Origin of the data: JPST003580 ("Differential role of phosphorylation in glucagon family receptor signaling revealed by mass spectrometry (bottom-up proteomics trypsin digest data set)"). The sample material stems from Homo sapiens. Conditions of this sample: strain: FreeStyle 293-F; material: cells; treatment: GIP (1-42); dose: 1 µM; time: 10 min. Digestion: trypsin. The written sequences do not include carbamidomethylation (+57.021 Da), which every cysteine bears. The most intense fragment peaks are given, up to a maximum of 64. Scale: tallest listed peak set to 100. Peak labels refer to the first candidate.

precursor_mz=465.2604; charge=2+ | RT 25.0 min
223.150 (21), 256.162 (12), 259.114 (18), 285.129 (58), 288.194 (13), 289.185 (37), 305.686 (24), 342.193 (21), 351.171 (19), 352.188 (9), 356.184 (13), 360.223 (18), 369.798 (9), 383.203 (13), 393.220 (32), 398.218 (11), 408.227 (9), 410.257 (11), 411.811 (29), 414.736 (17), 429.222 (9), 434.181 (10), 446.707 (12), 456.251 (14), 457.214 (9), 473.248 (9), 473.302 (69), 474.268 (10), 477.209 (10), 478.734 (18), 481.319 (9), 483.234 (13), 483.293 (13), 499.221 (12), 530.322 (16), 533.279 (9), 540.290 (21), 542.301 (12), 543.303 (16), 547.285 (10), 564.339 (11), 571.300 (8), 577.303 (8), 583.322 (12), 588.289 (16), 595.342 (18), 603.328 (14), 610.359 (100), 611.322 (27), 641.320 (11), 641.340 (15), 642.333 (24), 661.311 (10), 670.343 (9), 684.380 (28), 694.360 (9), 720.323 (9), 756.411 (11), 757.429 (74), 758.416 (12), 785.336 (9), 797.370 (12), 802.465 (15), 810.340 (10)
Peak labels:
289.185,y3 +AAK
360.223,y4 +A
473.302,y5 +L
610.359,y6 +H
305.686,y6++
757.429,y7 +F
414.736,y8++ +A
457.214,b4
641.340,b6 +LA
694.360,b7-H2O
383.203,b8-H2O++
429.222,a4
456.251,prec-H2O++
256.162,internal LAA
393.220,internal HLAA
398.218,internal FHL
Match: TAFHLAAAK
Confidence: 0.99
Could also be: none close
PTMs: none | Chemical formula: C43H68N12O11 | Mass error: -7.3 ppm | Matched intensity: 40% | Backbone bonds with an ion: 6 of 8 | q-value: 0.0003 | Protein's organism: Homo sapiens | Measured neutral mass: 928.506 Da